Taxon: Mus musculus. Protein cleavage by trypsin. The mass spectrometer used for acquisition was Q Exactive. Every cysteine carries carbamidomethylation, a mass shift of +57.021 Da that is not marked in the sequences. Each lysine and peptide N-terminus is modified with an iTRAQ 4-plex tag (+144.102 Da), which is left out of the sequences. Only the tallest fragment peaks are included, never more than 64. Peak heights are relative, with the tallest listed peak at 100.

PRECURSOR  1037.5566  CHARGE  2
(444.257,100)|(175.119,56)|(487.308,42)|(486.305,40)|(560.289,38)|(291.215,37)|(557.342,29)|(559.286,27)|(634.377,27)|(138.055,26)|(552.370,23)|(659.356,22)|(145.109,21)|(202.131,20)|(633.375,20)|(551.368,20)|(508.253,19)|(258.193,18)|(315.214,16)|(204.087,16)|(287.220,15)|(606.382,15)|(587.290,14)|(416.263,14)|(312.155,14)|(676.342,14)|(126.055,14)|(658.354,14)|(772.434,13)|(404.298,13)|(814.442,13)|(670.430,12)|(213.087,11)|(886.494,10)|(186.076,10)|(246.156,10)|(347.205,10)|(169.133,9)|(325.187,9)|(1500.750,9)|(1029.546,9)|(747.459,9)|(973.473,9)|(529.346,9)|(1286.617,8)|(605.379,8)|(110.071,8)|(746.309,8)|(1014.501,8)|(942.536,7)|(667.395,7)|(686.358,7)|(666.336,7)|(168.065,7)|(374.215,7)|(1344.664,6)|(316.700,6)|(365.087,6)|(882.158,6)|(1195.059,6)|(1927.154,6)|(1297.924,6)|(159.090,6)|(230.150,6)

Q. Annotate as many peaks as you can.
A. 145.109: intact tag; 175.119: y1; 202.131: b1; 287.220: a2; 315.214: b2; 325.187: internal PVQ; 416.263: a3; 444.257: b3; 529.346: a4; 557.342: b4; 670.430: b5; 814.442: y7; 886.494: b7; 1286.617: y11-NH3; 1500.750: y13-NH3

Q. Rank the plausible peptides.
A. GLEILTDMSRPVQLSDR (0.99)

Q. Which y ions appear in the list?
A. y1 and y7.

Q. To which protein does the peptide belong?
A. T-complex protein 1 subunit delta (Cct4, P80315), residues 144 to 160.